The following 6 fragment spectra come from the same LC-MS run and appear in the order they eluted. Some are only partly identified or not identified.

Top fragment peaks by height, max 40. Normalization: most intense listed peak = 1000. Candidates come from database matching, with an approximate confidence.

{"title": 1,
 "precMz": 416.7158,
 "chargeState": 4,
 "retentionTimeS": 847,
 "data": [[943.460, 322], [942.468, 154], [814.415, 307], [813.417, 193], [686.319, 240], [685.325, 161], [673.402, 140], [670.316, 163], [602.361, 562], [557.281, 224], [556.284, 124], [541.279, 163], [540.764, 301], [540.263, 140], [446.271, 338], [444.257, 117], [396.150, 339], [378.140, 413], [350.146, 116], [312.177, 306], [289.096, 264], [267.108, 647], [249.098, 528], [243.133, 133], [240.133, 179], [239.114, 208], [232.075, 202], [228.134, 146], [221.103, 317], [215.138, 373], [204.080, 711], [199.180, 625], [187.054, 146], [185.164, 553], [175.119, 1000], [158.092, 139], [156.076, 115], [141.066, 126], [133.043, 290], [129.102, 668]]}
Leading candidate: VLLEEHEKETQH[Oxidation]R 0.30
Assigned peaks: y1 175.119 | a2 185.164 | internal EEH-H2O 378.140 | internal EEH 396.150 | y7 943.460 | y6 814.415 | y8++ 540.764 | y5 686.319 | y4 557.281 | y1-NH3 158.092 | y2-NH3++ 156.076

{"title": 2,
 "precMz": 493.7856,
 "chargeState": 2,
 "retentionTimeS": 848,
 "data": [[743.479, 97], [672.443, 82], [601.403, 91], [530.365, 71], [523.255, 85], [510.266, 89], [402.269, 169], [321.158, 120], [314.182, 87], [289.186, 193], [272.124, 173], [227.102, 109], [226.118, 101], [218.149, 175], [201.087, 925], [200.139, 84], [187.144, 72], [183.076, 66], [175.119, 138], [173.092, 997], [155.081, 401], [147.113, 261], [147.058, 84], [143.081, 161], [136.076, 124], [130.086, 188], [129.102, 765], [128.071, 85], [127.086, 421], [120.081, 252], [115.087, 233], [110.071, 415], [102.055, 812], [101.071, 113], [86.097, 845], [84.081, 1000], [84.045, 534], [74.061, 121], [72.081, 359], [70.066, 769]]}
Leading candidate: unidentified

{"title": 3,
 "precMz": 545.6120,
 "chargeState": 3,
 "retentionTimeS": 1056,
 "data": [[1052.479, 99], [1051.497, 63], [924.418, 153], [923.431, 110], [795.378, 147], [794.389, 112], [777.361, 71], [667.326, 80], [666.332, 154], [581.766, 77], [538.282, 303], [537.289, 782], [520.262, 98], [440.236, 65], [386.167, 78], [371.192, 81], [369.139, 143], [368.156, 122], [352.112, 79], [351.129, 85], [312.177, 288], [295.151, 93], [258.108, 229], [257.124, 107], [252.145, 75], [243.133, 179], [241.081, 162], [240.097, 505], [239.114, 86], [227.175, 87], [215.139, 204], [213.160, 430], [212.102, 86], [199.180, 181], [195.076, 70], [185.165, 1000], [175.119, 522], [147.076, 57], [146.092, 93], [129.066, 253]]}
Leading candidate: VLLEQQEQEPQHR selected as M+1 0.35; alternatively VLLEQQEQ[Deamidated]EPQHR 0.30; alternatively VLLEQQ[Deamidated]EQEPQHR 0.15; alternatively VLLEQ[Deamidated]QEQEPQHR 0.10
Assigned peaks, taking the likeliest candidate: a2 185.165 | y4 537.289 | y1 175.119 | internal EQ-H2O 240.097 | b2 213.160 | y2 312.177 | internal EQ 258.108 | internal LE-CO 215.139 | internal LL-CO 199.180 | internal LE 243.133 | y5 666.332 | internal EQQ-H2O 368.156 | y6 794.389 | y7 923.431 | internal QQ 257.124 | y4-NH3 520.262 | y2-NH3 295.151 | internal LL 227.175 | internal LEQ 371.192 | internal EQQ 386.167 | y9-NH3++ 581.766 | y6-NH3 777.361 | y3 440.236 | y8 1051.497

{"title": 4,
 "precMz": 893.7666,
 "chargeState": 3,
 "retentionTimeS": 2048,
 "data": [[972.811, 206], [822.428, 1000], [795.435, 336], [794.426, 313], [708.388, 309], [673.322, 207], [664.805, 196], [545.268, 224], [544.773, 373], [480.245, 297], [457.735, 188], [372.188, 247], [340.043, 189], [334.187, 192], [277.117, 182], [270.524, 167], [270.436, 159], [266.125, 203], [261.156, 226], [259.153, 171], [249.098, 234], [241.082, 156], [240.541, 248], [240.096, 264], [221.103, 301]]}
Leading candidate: RFYLAGNHEQEFLQYQHQQGGK selected as M+1 0.85
PTMs: none
Bond coverage: 6 of 21
Assigned peaks: b7 822.428 | b9++ 544.773 | b6 708.388 | b8++ 480.245 | y4-NH3 372.188 | y3 261.156 | b11++ 673.322 | internal QH 266.125 | b11-NH3++ 664.805

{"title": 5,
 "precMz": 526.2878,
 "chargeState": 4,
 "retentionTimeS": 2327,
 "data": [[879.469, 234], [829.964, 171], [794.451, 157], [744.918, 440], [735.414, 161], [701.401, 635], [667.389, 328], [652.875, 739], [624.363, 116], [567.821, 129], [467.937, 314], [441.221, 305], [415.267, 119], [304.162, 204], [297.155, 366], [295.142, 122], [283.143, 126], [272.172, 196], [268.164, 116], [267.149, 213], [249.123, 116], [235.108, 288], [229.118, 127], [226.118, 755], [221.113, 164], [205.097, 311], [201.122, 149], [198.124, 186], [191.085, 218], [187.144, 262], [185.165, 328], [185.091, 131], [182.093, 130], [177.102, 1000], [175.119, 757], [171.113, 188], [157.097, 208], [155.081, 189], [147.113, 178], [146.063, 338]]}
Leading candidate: MSPQAVSPGLVRPDLLHER 0.90
PTMs: none
Bond coverage: 12 of 18
Assigned peaks: y1 175.119 | internal PQ 226.118 | y11++ 652.875 | y12++ 701.401 | y13++ 744.918 | internal PQA 297.155 | y5 667.389 | y12+++ 467.937 | y3 441.221 | y7 879.469 | a2 191.085 | internal SP-CO 157.097 | y2 304.162 | internal PG 155.081 | internal AV 171.113 | internal PQ-CO 198.124 | y15++ 829.964 | y3++ 221.113 | y14++ 794.451 | internal DL-CO 201.122 | internal SP 185.091 | y9++ 567.821 | internal DL 229.118 | y10++ 624.363 | internal PGL 268.164

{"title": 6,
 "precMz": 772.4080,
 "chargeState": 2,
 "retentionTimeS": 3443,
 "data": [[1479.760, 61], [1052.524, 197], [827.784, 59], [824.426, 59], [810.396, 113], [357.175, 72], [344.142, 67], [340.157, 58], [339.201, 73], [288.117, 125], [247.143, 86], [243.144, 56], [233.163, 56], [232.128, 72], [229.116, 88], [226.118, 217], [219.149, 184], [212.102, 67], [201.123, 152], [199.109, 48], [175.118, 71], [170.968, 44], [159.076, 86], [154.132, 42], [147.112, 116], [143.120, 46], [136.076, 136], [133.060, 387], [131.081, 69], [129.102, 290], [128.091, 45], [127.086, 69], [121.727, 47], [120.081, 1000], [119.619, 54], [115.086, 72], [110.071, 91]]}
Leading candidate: KNPQLQDLDIFVN 0.90
PTMs: none
Bond coverage: 5 of 12
Assigned peaks: immonium F 120.081 | y1 133.060 | b2-NH3 226.118 | b9 1052.524 | internal FV-CO 219.149 | internal DL-CO 201.123 | internal DL 229.116 | internal FV 247.143 | internal PQL 339.201 | internal LQD 357.175 | y2 232.128 | internal NP 212.102 | internal DLD 344.142 | b7 824.426 | b2 243.144

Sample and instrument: Enzyme: trypsin. Fragmentation method: HCD.